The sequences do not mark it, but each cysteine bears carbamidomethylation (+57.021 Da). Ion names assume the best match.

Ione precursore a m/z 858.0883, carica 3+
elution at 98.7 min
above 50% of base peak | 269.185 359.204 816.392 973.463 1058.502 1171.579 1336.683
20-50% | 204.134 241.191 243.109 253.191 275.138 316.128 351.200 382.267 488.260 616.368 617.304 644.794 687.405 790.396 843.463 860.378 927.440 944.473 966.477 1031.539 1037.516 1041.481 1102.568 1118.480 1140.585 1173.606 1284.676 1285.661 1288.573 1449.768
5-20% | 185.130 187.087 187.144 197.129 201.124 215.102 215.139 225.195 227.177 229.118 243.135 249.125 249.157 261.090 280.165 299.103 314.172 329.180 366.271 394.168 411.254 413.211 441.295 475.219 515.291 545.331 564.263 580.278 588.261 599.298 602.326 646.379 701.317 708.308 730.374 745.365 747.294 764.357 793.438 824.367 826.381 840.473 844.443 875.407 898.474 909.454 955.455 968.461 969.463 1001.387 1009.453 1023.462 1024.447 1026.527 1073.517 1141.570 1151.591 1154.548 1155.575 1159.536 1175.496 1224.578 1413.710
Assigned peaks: 204.13 y2 +GK, 351.20 y3 +F, 488.26 y4 +H, 617.30 y5 +E, 745.37 y6 +Q, 816.39 y7 +A, 944.47 y8 +Q, 1058.50 y9 +N, 1171.58 y10 +L, 1284.68 y11 +L, 1413.71 y12 +E, 261.09 b2 +(ac)-SM, 747.29 b7, 860.38 b8 +L, 973.46 b9 +I, 1159.54 b10 +W, 580.28 b10²⁺, 1288.57 b11 +E, 644.79 b11²⁺, 599.30 y5-H2O, 927.44 y8-NH3, 1041.48 y9-NH3, 1154.55 y10-NH3, 1026.53 y17-H2O²⁺, 243.11 b5-H2O²⁺, 955.46 b9-H2O, 969.46 b17-H2O²⁺
Leading candidate: (ac)-SMGGKEDLIWELLNQAQEHFGK, probability 0.45; none of these, probability 0.55
Neutral mass: 2571.243 Da

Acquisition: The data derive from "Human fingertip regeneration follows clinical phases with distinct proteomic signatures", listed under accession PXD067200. The biological source of the sample is Homo sapiens. Protease: trypsin. Recorded on Q Exactive HF.